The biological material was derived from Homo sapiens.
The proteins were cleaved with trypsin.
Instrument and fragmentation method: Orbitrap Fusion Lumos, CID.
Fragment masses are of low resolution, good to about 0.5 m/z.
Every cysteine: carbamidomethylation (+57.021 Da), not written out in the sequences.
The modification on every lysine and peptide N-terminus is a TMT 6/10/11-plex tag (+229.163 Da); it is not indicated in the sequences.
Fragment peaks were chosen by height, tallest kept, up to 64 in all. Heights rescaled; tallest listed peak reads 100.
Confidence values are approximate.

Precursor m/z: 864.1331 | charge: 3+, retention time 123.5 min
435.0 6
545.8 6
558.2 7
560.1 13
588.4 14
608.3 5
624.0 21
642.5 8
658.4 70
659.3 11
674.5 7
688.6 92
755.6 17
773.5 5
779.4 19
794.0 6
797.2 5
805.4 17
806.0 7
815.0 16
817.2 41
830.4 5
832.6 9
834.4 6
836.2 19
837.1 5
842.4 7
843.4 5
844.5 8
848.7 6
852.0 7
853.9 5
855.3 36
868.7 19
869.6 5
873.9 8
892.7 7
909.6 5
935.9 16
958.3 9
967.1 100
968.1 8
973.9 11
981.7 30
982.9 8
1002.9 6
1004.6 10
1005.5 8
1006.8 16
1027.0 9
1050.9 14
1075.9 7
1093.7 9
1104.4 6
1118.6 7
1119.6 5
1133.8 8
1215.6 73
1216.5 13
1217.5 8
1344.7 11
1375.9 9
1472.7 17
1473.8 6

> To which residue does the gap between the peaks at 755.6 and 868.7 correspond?
The gap comes to 113.1. The residue that fits is leucine or isoleucine (L/I), residue mass 113.1.

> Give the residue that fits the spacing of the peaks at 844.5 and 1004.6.
A gap of 160.1 fits cysteine (C) with carbamidomethylation, residue mass 160.0.

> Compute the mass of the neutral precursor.
From (m/z − 1.00728) × 3 we get 2589.377 Da.

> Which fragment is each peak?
{"967.1": "b16++", "688.6": "b11++", "1215.6": "y11", "658.4": "y6", "981.7": "b7", "624.0": "b10++", "868.7": "b6", "755.6": "b5", "805.4": "y15++", "1472.7": "y14", "588.4": "b9++", "560.1": "b8++ or y10++", "1216.5": "y11 isotope", "659.3": "y6 isotope", "1344.7": "y12", "1004.6": "y9", "958.3": "b16-H2O++", "1375.9": "b11", "844.5": "y8", "873.9": "b14++", "982.9": "b7 isotope", "642.5": "b4", "794.0": "b13++", "1473.8": "y14 isotope", "773.5": "y7", "608.3": "y11++", "869.6": "b6 isotope"}

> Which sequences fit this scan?
VAELLLLHGAEPNCADPATLTR
Assignment confidence: confident, 99%

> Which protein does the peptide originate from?
Cyclin-dependent kinase inhibitor 2A (CDKN2A, P42771), residues 59 to 80 (other genes whose proteins hold it: 1).